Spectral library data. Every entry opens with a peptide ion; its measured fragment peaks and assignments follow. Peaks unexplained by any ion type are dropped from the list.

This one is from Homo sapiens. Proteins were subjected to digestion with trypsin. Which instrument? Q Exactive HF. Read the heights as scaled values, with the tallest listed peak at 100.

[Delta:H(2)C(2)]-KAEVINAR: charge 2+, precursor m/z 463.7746
455.261:100 (precursor-NH3^2+)
701.394:45 (y6)
772.430:45 (y7)
155.118:27 (b1)
572.353:20 (y5)
175.119:19 (y1)
127.123:17 (a1)
473.282:9 (y4)
437.240:7 (b4-NH3)
158.093:6 (y1-NH3)
343.173:6 (y3-NH3)
360.201:5 (y3)
209.129:5 (b2-NH3)
226.155:4 (b2)
355.200:3 (b3)
338.173:3 (b3-NH3)
683.382:3 (y6-H2O)
454.265:2 (b4)
300.156:2 (internal AEV)
550.327:2 (b5-NH3)
Probability: 0.90